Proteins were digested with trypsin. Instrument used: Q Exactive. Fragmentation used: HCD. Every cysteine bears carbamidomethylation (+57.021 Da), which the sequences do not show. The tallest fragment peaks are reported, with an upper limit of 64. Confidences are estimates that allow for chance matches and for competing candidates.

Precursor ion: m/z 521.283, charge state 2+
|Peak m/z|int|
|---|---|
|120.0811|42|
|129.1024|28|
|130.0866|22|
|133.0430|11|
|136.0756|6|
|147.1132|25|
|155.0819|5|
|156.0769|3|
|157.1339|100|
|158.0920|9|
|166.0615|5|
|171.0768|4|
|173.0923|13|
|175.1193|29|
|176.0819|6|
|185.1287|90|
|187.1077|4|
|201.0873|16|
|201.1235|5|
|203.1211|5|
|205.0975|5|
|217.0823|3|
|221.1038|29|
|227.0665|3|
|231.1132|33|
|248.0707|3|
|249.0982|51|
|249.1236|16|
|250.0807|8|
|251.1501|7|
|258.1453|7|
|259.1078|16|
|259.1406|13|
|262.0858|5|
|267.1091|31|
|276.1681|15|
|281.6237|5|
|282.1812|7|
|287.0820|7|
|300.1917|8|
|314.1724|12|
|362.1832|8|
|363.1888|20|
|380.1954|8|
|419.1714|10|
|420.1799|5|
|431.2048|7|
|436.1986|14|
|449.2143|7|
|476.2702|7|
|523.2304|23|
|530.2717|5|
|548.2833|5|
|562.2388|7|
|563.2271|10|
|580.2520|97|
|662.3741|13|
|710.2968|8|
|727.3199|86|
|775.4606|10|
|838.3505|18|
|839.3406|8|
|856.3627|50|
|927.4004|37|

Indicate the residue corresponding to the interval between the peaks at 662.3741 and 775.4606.
For a gap of 113.0865, the match is leucine or isoleucine (L/I), with residue mass 113.0841.

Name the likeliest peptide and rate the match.
EHLSVLSEK
Conf.: very high

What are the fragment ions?
b2-H2O (249.0982); b2 (267.1091); y1-H2O (129.1024); y1 (147.1132); y1-NH3 (130.0866); y3 (363.1888); y6 (662.3741); y7 (775.4606); b3 (380.1954); b3-H2O (362.1832); b4-H2O (449.2143); y2-H2O (258.1453); y4 (476.2702); b5-H2O (548.2833)
Likely also present: LAEFGSCTR, charge 2, m/z 520.75; its peaks: y1 (175.1193); b2 (185.1287); y2 (276.1681); b3 (314.1724); y3 (436.1986); y4 (523.2304); y5 (580.2520); y6 (727.3199); y7 (856.3627); y8 (927.4004)